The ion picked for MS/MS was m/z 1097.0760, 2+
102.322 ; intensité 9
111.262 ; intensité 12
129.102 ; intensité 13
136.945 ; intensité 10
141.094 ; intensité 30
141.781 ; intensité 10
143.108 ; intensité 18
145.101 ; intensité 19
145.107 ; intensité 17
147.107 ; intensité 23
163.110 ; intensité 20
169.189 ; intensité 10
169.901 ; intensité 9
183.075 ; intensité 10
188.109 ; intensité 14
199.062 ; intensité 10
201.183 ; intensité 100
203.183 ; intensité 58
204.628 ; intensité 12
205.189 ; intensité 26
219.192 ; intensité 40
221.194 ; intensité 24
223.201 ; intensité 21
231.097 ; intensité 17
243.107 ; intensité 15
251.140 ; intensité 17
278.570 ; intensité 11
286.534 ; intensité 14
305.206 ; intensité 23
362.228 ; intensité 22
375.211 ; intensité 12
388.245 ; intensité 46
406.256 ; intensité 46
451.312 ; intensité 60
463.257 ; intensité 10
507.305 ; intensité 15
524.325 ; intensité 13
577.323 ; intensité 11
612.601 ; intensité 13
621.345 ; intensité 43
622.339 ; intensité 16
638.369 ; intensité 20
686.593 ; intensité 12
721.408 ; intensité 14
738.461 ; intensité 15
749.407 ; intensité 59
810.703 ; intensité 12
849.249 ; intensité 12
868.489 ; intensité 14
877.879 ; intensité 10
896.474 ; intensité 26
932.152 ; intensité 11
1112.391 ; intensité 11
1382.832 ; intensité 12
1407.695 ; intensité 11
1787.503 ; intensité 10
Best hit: (itraq8)-TTNQFTEEAESSLK(itraq8)
Probability: 99%
Runners-up: n/a
Elemental formula: C80[13C]14H153N23[15N]2O34; Monoisotopic mass: 2192.1422 Da; Matched intensity: 24%; Bonds covered: 7 of 13; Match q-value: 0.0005; Source protein: ATP synthase subunit alpha, chloroplastic (atpA, A0T0F1); Position in protein: 478-491; Order not shown by the fragments: T6-E10, S11-L13
Fragment matches: y1 (451.312); b4 (749.407); b1 (406.256); b3 (621.345); b5 (896.474); b2 (507.305); y4 (738.461); a4 (721.408)

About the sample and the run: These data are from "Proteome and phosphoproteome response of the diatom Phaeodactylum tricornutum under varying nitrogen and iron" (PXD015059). Material from Phaeodactylum tricornutum was analysed. The sample: material: cells. Proteolysis: trypsin. The mass spectrometer was LTQ Orbitrap Velos.